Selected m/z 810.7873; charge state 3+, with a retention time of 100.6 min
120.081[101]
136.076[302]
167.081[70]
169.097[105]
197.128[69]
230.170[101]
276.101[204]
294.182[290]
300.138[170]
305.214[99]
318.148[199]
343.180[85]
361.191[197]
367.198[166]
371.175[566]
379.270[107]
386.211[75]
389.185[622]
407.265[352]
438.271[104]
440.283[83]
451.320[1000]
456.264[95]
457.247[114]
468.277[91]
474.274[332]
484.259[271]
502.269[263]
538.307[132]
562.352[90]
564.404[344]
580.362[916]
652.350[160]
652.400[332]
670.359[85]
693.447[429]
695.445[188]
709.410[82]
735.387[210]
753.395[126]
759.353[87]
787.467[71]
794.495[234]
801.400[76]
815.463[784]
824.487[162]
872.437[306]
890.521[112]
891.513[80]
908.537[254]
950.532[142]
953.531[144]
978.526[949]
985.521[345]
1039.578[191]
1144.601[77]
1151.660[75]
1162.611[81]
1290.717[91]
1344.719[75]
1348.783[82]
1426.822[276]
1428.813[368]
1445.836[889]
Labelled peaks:
169.10  PA internal
197.13  PV internal
276.10  GM(ox)A internal
294.18  PPV internal
300.14  b3-18
305.21  tag ion
318.15  b3
361.19  a4
371.18  b4-18
389.19  b4
407.27  IPPV internal
438.27  b5-64
451.32  y1
474.27  a5
484.26  b5-18
502.27  b5
538.31  PPVIM internal
562.35  y2-18
580.36  y2
652.35  b7-18
670.36  b7
693.45  y3
794.50  y4
801.40  b8
872.44  b9
890.52  y5-18
891.51  y5-17
908.54  y5
985.52  b10
1039.58  y6
1348.78  y9
1428.81  y10-17
1445.84  y10
What it could be:
  IGM(ox)AIPAMAIPPVIMNTLEK(tmtpro), confident, 99%
Modifications: oxidation on M3 and a TMTpro tag on K20; Calculated monoisotopic mass: 2429.3421 Da; Explained intensity: 63%; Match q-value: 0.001; Species: Rattus norvegicus; Residues the ladder does not order: I1-M3, P6-A7, P12-I14

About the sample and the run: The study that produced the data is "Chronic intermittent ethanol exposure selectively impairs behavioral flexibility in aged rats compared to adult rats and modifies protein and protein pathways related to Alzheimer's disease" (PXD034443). The sample originates from Rattus norvegicus. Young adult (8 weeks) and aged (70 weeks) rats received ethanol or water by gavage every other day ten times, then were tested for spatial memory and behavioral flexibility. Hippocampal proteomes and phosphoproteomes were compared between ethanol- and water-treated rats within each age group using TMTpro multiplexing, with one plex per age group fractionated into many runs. Proteins were digested with trypsin. Acquisition was done on Q Exactive HF.